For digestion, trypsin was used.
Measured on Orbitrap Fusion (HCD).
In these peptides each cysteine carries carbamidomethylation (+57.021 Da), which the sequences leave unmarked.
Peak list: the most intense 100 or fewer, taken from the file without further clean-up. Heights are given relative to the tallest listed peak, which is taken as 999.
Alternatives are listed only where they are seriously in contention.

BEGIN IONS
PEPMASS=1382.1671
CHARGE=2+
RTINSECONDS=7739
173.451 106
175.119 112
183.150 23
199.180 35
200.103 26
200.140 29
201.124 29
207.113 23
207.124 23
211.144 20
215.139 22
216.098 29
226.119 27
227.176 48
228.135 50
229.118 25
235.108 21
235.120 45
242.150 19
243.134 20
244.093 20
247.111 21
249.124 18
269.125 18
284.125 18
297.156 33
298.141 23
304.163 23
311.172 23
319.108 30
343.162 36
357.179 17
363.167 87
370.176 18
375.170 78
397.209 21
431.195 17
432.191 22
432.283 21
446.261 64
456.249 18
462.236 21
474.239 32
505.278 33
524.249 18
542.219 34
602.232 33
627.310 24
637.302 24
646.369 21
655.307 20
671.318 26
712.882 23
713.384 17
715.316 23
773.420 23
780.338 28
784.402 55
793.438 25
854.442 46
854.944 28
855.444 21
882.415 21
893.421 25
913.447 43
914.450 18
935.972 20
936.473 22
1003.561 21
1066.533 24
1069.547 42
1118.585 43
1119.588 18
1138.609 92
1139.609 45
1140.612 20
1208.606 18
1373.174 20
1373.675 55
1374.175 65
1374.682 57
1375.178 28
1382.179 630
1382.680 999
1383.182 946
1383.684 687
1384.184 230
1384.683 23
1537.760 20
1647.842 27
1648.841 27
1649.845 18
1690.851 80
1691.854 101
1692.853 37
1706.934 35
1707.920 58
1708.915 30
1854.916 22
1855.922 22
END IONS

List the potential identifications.
YAQVSCALYPGELIERELFGYER (fairly confident)

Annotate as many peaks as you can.
y_1 +R = 175.119, y_2 +E = 304.163, y_4 +GY = 524.249, y_5 +F = 671.318, y_6 +L = 784.402, y_7 +E = 913.447, y_8 +R = 1069.547, y_11++ +LIE = 712.882, y_14++ +PGE = 854.442, y_15++ +Y = 935.972, b_2 +YA = 235.108, b_3 +Q = 363.167, b_4 +V = 462.236, b_7 +SCA = 780.338, b_8 +L = 893.421, y_14-NH3 = 1690.851, a_2 = 207.113, precursor-H2O++ = 1373.174, precursor-NH3++ = 1373.675, precursor++ = 1382.179, internal-PGE = 284.125, internal-SCA = 319.108, internal-PGEL = 397.209, internal-SCAL = 432.191, y_11++ M+1 = 713.384, y_14++ M+1 = 854.944, y_14++ M+2 = 855.444, y_7 M+1 = 914.450, y_15++ M+1 = 936.473, precursor-NH3++ M+1 = 1374.175, precursor-NH3++ M+2 = 1374.682, precursor-NH3++ M+3 = 1375.178, precursor++ M+1 = 1382.680, precursor++ M+2 = 1383.182, precursor++ M+3 = 1383.684, y_14-NH3 M+1 = 1691.854, y_14-NH3 M+2 = 1692.853